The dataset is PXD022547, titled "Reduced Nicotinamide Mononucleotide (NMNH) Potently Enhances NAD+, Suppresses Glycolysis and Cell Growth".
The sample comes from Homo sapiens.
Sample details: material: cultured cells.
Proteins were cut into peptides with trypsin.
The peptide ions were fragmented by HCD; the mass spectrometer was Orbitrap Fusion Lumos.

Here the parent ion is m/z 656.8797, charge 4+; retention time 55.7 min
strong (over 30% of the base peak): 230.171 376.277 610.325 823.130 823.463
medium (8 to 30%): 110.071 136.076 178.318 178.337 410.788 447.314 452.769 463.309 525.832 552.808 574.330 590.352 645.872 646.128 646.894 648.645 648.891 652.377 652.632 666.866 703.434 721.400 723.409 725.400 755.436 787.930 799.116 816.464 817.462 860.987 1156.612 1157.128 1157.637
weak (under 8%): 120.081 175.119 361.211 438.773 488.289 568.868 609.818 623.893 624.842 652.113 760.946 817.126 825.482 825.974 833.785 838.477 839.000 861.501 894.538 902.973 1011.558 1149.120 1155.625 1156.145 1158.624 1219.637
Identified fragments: 376.277 (y1); 463.309 (y2); 410.788 (y3^2); 525.832 (y5^2); 590.352 (y6^2); 646.894 (y7^2); 703.434 (y8^2); 760.946 (y9^2); 860.987 (y11^2); 574.330 (y11^3); 755.436 (y14^3); 361.211 (b1); 452.769 (b4^2); 488.289 (b5^2); 552.808 (b6^2); 1219.637 (b7); 610.325 (b7^2); 666.866 (b8^2); 723.409 (b9^2); 787.930 (b10^2); 902.973 (b12^2); 721.400 (b13^3); 816.464 (y10-H2O^2); 652.377 (prec-H2O^4); 230.171 (intact tag); 652.632 (prec-H2O^4 iso1)
Interpretation: [TMT6plex]-MK[TMT6plex]GEAEDILETEK[TMT6plex]SK[TMT6plex] [very strong, 99%]
Mods: a TMT 6/10/11-plex tag on the N-terminus, a TMT 6/10/11-plex tag on K2, a TMT 6/10/11-plex tag on K13 and a TMT 6/10/11-plex tag on K15 | Theoretical neutral mass: 2623.4914 Da | Mass error: -0.6 ppm | Matched intensity: 51% | Taxon: Homo sapiens | Observed mass: 2623.490 Da | Residues whose order the peaks leave open: K2-E4, T11-E12